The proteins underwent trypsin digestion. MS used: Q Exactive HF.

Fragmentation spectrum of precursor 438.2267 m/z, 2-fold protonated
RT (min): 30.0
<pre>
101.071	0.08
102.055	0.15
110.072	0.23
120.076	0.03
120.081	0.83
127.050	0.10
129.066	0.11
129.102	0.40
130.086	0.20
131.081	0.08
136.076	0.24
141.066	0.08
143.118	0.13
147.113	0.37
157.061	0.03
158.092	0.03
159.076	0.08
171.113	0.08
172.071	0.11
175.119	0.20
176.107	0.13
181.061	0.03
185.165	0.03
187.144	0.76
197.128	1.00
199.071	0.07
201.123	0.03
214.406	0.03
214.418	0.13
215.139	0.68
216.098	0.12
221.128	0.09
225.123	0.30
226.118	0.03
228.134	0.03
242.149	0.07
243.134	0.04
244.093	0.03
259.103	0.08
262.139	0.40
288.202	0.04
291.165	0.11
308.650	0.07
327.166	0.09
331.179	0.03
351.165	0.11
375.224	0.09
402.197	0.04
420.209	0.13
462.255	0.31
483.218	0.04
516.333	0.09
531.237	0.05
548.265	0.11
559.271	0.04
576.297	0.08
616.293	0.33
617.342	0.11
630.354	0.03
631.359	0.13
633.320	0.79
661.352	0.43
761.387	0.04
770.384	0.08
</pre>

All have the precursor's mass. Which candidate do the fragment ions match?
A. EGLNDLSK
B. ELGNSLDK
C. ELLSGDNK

Select B (ELGNSLDK). Matched b and y ions: 3 for A, 7 for B and 3 for C.

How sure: secure, 99%
Peak assignments: 102.055 (a1), 129.102 (y1-H2O), 130.086 (y1-NH3), 147.113 (y1), 215.139 (a2), 225.123 (b2-H2O), 243.134 (b2), 259.103 (GNS internal), 262.139 (y2), 308.650 (y6-NH3^2+), 375.224 (y3), 462.255 (y4), 483.218 (b5-H2O), 559.271 (y5-NH3), 576.297 (y5), 616.293 (y6-NH3), 633.320 (y6)